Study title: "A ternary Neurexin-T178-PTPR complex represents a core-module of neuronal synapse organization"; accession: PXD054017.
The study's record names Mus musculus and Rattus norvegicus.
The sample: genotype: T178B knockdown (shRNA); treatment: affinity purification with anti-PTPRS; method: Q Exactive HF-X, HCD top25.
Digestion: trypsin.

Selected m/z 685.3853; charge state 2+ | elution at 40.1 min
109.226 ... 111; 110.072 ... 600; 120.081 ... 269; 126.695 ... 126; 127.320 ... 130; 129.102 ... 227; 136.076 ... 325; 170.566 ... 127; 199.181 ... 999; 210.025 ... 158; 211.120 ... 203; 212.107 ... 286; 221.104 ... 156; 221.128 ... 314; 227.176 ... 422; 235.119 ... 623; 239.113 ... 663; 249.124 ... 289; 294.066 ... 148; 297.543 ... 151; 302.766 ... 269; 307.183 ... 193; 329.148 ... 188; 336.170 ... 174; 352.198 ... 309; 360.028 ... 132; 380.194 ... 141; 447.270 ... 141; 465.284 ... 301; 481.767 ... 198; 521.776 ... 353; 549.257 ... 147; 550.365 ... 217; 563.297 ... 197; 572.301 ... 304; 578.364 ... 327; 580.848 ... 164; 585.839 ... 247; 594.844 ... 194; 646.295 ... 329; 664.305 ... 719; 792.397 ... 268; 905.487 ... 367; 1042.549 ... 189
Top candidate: LITHLKPHTFY, very high, 99%
Modifications: none
Formula: C67H100N16O15
Mass error: +0.5 ppm
Share of listed intensity explained: 75%
Bonds covered: 7 of 10
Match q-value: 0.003
Residues the ladder does not order: P7-T9
Fragment ions:
329.148	y2 +FY
664.305	y5 +PHT
792.397	y6 +K
905.487	y7 +L
1042.549	y8 +H
521.776	y8++
572.301	y9++ +T
227.176	b2 +LI
465.284	b4 +TH
578.364	b5 +L
594.844	b10++
646.295	y5-H2O
563.297	y9-H2O++
447.270	b4-H2O
585.839	b10-H2O++
199.181	a2
211.120	internal-TH-CO
221.104	internal-TH-H2O
221.128	internal-TF-CO
235.119	internal-PH
239.113	internal-TH
249.124	internal-TF
352.198	internal-ITH
110.072	imm(H)
120.081	imm(F)
136.076	imm(Y)